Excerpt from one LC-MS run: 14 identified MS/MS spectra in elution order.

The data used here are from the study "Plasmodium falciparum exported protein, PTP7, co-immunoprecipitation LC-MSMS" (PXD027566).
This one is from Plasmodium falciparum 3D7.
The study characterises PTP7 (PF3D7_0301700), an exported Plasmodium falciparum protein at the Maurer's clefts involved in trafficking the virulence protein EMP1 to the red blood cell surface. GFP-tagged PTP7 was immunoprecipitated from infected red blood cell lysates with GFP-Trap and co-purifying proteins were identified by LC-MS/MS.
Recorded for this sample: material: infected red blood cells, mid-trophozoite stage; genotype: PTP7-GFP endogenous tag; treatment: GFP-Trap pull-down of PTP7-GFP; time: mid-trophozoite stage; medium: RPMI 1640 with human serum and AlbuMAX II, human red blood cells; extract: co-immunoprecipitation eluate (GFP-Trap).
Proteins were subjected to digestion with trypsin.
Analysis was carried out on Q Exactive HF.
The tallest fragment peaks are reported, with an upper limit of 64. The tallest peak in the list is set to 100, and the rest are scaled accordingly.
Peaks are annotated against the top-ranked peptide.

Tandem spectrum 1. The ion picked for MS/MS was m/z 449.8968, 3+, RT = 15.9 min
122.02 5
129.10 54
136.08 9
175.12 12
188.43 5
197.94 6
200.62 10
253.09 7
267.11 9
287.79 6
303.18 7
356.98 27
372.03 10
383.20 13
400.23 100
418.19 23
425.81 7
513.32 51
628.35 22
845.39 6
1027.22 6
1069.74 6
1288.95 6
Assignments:
175.12	y(1)
303.18	y(3)
400.23	y(4)
200.62	y(4)++
513.32	y(5)
628.35	y(6)
383.20	y(7)++
418.19	b(7)++
253.09	int HD
267.11	int EH
Call: KEHSTHDLPAGR [high]
Mass error: -0.4 ppm

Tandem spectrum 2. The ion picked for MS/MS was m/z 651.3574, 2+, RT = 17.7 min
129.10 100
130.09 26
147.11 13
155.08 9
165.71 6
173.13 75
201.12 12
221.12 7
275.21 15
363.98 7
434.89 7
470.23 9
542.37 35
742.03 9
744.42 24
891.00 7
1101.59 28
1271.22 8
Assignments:
147.11	y(1)
275.21	y(2)
542.37	y(5)
744.42	y(7)
1101.59	y(10)
201.12	b(2)
129.10	y(1)-H2O
130.09	y(1)-NH3
173.13	a(2)
155.08	int GP
Call: SLDNKSDGPLKK [fairly high]
Mass error: +1.2 ppm

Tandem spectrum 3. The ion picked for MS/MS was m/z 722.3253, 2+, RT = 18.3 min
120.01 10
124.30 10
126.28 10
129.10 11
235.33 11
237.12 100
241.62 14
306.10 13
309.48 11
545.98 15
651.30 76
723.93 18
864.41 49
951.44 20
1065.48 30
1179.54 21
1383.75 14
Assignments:
651.30	y(6)
864.41	y(8)
951.44	y(9)
1065.48	y(10)
1179.54	y(11)
237.12	a(2)
Call: TYNNSNVTSSSNR [fairly high]
Mass error: -1.8 ppm

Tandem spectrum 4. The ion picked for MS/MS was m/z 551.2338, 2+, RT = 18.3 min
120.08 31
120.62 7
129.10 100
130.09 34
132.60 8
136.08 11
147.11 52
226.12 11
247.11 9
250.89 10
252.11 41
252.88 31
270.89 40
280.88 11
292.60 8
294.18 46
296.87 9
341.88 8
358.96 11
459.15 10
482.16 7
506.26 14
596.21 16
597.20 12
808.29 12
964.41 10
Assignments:
147.11	y(1)
294.18	y(2)
506.26	y(4)
964.41	y(8)
252.11	b(2)
482.16	b(4)
596.21	b(5)
808.29	b(7)
129.10	y(1)-H2O
130.09	y(1)-NH3
459.15	int NDDN
120.08	F immonium
Call: HNDDNPDFK [high]
Mass error: +0.7 ppm

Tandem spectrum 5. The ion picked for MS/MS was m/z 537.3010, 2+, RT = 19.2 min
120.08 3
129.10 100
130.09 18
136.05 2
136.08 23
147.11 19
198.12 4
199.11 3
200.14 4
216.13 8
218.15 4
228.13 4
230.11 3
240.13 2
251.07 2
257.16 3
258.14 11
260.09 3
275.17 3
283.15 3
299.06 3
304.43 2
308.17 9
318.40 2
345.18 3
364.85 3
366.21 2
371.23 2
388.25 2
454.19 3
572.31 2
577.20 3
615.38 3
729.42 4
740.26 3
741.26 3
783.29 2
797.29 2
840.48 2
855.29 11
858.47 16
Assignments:
147.11	y(1)
275.17	y(2)
388.25	y(3)
615.38	y(5)
729.42	y(6)
858.47	y(7)
216.13	b(2)
345.18	b(3)
230.11	b(4)++
572.31	b(5)
129.10	y(1)-H2O
130.09	y(1)-NH3
257.16	y(2)-H2O
258.14	y(2)-NH3
371.23	y(3)-NH3
198.12	b(2)-H2O
199.11	b(2)-NH3
Call: SKENLNLQK [high]
Mass error: -0.2 ppm

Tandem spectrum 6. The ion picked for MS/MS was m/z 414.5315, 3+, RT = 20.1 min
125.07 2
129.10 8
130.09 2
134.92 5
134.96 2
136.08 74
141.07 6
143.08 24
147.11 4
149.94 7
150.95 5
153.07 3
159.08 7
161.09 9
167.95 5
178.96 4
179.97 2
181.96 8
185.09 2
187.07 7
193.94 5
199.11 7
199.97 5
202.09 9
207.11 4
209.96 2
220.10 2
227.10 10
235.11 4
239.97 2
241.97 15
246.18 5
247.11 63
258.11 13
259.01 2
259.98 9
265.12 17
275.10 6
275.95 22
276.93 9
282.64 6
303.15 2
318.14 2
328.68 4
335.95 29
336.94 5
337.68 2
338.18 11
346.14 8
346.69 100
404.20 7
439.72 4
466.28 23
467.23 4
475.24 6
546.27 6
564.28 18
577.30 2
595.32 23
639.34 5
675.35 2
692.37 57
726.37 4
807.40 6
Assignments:
147.11	y(1)
466.28	y(3)
595.32	y(4)
692.37	y(5)
346.69	y(5)++
807.40	y(6)
404.20	y(6)++
439.72	y(7)++
475.24	y(8)++
129.10	y(1)-H2O
130.09	y(1)-NH3
577.30	y(4)-H2O
675.35	y(5)-NH3
337.68	y(5)-H2O++
275.10	b(2)-H2O
346.14	b(3)-H2O
265.12	a(2)
143.08	int AA
159.08	int AD-CO
187.07	int AD
199.11	int PE-CO
207.11	int YA-CO
227.10	int PE
235.11	int YA
258.11	int AAD
546.27	int PEYR
136.08	Y immonium
Call: EYAADPEYRK [high]
Mass error: +0.2 ppm

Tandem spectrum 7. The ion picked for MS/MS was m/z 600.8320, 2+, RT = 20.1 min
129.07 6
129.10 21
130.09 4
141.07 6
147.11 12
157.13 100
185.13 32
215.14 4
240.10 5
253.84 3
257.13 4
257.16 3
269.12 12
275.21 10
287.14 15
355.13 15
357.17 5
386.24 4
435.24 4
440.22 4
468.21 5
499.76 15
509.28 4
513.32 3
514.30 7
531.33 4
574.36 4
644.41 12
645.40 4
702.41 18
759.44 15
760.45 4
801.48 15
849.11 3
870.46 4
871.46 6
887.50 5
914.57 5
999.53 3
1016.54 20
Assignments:
147.11	y(1)
275.21	y(2)
531.33	y(4)
644.41	y(5)
759.44	y(6)
887.50	y(7)
1016.54	y(8)
185.13	b(2)
129.10	y(1)-H2O
130.09	y(1)-NH3
514.30	y(4)-NH3
870.46	y(7)-NH3
435.24	y(7)-H2O++
499.76	y(8)-H2O++
157.13	a(2)
257.13	int QQ
257.16	int QK
357.17	int QDL
Call: AIEQDLQQKK [high]
Mass error: -1.3 ppm

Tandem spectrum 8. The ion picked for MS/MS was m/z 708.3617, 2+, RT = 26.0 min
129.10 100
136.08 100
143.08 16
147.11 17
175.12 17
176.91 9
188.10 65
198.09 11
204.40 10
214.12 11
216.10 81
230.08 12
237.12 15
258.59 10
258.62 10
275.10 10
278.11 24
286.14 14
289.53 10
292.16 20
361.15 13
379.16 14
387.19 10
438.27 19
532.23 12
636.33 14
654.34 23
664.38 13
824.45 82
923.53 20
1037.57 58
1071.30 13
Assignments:
147.11	y(1)
438.27	y(3)
654.34	y(5)
824.45	y(7)
1037.57	y(9)
216.10	b(2)
379.16	b(3)
129.10	y(1)-H2O
636.33	y(5)-H2O
198.09	b(2)-H2O
361.15	b(3)-H2O
188.10	a(2)
214.12	int NV
278.11	int YN
292.16	int YK
387.19	int GITD
136.08	Y immonium
Call: NTYNVGITDYKK [high]
Mass error: -0.3 ppm

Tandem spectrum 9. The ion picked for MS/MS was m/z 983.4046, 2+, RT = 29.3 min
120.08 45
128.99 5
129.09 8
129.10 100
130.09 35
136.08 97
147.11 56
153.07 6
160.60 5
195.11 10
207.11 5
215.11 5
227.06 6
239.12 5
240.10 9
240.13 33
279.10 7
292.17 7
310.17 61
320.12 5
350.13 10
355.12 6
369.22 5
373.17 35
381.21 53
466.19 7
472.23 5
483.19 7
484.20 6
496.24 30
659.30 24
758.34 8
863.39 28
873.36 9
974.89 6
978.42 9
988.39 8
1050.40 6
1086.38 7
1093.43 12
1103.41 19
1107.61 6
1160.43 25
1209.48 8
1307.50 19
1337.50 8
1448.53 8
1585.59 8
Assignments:
147.11	y(1)
310.17	y(2)
381.21	y(3)
496.24	y(4)
659.30	y(5)
863.39	y(7)
978.42	y(8)
1093.43	y(9)
1337.50	y(11)
373.17	b(3)
758.34	b(6)
873.36	b(7)
988.39	b(8)
1103.41	b(9)
1160.43	b(10)
1307.50	b(11)
1585.59	b(13)
129.10	y(1)-H2O
130.09	y(1)-NH3
292.17	y(2)-H2O
1448.53	y(12)-NH3
240.13	b(2)-H2O
484.20	b(4)-NH3
1086.38	b(9)-NH3
974.89	p-NH3++
279.10	int YD
320.12	int DGF
350.13	int YDA
483.19	int DGFY
120.08	F immonium
136.08	Y immonium
Call: KEDQQEDDDGFYDAYK [high]
Mass error: +1.8 ppm

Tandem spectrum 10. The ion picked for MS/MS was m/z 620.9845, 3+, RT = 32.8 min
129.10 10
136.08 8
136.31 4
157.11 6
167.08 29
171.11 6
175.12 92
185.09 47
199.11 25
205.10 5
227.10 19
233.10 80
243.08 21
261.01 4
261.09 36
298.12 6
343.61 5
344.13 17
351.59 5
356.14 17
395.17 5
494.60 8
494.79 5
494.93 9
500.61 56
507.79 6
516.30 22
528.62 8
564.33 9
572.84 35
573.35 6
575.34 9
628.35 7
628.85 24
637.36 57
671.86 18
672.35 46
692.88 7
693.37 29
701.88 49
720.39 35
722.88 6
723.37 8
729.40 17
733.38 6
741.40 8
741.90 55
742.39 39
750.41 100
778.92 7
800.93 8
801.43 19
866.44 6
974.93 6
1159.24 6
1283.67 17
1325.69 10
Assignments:
175.12	y(1)
575.34	y(4)
516.30	y(8)++
572.84	y(9)++
637.36	y(10)++
701.88	y(11)++
750.41	y(12)++
500.61	y(12)+++
800.93	y(13)++
866.44	y(14)++
261.09	b(2)
157.11	y(1)-H2O
507.79	y(8)-NH3++
564.33	y(9)-NH3++
628.35	y(10)-H2O++
628.85	y(10)-NH3++
692.88	y(11)-H2O++
693.37	y(11)-NH3++
741.40	y(12)-H2O++
741.90	y(12)-NH3++
243.08	b(2)-H2O
344.13	b(3)-H2O
233.10	a(2)
171.11	int TP-CO
199.11	int TP
227.10	int PE
356.14	int PEE
Call: EMTPEEIVNSRPFRR [high]
Mass error: +0.2 ppm

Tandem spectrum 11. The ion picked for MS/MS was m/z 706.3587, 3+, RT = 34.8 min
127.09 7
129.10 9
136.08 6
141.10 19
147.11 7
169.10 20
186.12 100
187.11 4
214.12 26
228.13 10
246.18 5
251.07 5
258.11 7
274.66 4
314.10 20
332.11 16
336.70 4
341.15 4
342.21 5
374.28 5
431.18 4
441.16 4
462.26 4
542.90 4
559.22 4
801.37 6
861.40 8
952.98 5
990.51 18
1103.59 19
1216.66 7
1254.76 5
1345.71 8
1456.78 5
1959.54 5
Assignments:
147.11	y(1)
246.18	y(2)
374.28	y(3)
990.51	y(8)
1103.59	y(9)
1216.66	y(10)
1345.71	y(11)
214.12	b(2)
129.10	y(1)-H2O
1456.78	y(12)-NH3
186.12	a(2)
228.13	int VQ
258.11	int QE
314.10	int DSE-H2O
332.11	int DSE
431.18	int VDSE
Call: NVDSEVQEIIDEKDEKVK [fairly high]
Mass error: +0.3 ppm

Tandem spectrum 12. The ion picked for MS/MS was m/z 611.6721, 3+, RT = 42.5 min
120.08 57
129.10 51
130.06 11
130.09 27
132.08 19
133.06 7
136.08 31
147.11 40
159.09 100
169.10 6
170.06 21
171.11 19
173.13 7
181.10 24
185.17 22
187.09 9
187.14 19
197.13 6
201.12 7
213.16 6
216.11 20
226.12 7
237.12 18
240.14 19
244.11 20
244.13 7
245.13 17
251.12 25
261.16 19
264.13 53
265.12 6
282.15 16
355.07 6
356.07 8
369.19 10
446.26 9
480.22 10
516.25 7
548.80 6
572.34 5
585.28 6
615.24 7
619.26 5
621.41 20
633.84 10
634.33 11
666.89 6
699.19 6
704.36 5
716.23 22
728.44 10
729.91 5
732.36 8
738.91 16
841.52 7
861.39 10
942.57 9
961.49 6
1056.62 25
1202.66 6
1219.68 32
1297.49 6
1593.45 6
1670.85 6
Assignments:
147.11	y(1)
261.16	y(2)
572.34	y(5)
728.44	y(6)
841.52	y(7)
942.57	y(8)
1056.62	y(9)
1219.68	y(10)
666.89	y(11)++
738.91	y(13)++
171.11	b(2)
129.10	y(1)-H2O
130.09	y(1)-NH3
244.13	y(2)-NH3
1202.66	y(10)-NH3
729.91	y(13)-H2O++
136.08	Y immonium
159.09	W immonium
Call: IGWGSIYNTLRPTINK [high]
Mass error: +0.0 ppm

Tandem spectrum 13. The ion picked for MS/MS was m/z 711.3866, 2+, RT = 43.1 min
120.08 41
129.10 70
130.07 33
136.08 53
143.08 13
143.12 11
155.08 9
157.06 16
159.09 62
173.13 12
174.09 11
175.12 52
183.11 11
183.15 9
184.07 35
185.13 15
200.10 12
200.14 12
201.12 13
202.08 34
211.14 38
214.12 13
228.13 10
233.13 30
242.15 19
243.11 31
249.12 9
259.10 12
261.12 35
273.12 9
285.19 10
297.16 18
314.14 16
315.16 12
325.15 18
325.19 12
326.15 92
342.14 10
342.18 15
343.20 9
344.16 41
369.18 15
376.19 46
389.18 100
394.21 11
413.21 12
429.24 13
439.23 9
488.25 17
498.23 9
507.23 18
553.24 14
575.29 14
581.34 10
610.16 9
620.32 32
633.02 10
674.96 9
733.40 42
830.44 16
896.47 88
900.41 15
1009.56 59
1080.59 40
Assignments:
175.12	y(1)
507.23	y(5)
620.32	y(6)
733.40	y(7)
896.47	y(8)
1009.56	y(9)
1080.59	y(10)
214.12	b(2)
342.18	b(3)
413.21	b(4)
325.15	b(3)-NH3
314.14	int NQA
136.08	Y immonium
Call: VNQAIYLICTGAR [fairly high]
Mass error: +6.3 ppm

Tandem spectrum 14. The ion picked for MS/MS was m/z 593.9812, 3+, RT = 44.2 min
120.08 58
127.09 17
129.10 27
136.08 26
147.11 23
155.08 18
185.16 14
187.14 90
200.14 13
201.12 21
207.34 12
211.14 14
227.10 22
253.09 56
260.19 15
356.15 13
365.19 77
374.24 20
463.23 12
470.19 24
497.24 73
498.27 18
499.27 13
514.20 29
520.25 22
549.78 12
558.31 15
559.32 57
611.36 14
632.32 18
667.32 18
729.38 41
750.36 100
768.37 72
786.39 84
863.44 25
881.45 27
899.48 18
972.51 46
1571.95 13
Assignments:
147.11	y(1)
260.19	y(2)
374.24	y(3)
632.32	y(5)
729.38	y(6)
365.19	y(6)++
786.39	y(7)
899.48	y(8)
253.09	b(2)
463.23	b(4)
520.25	b(5)
667.32	b(6)
768.37	b(7)
881.45	b(8)
129.10	y(1)-H2O
498.27	y(9)-NH3++
750.36	b(7)-H2O
863.44	b(8)-H2O
127.09	int GP-CO
155.08	int GP
211.14	int PL
227.10	int PE
356.15	int PEE
470.19	int PEEN
120.08	F immonium
Call: DHPLGFTILGPEENIK [high]
Mass error: +0.8 ppm